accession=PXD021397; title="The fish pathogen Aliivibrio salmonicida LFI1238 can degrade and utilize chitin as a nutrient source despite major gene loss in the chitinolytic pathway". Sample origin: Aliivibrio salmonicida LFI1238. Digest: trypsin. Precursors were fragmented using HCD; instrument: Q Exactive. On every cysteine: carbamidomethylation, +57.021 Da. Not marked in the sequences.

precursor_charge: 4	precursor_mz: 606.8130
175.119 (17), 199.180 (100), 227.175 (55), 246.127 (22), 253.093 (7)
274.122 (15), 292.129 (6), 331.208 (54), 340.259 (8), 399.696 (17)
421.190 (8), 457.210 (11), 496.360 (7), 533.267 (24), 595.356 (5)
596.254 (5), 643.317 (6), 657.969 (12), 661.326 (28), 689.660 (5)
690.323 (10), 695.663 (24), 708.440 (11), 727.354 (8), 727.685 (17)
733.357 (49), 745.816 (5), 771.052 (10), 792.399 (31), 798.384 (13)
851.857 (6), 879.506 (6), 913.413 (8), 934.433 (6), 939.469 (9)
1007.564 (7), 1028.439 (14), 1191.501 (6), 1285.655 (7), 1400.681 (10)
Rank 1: ILILLRPDGNQYDDHQSN[Deamidated]GVR
How sure: 0.98
Monoisotopic mass: 2423.2193 Da
Share of listed intensity explained: 73%
Bonds covered: 14 of 20
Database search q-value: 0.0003
Protein: Extracellular protein (VSAL_II0252, B6EQM9)
Protein positions: 384-404
Protein's organism: Aliivibrio salmonicida
Residues whose order the peaks leave open: L5-R6, P7-D8, G9-Q11, S17-N18, G19-V20
Ions assigned:
  175.12 y1
  199.18 a2
  227.18 b2
  253.09 DH internal
  292.13 QY internal
  331.21 y3
  340.26 b3
  399.70 y7^2
  457.21 y8^2
  496.36 ILLR internal
  533.27 y5
  596.25 y10^2
  643.32 y6-H2O
  657.97 y17^3
  661.33 y6
  695.66 y18^3
  733.36 y19^3
  745.82 y13^2
  771.05 y20^3
  798.38 y7
  851.86 y15^2
  913.41 y8
  1028.44 y9
  1191.50 y10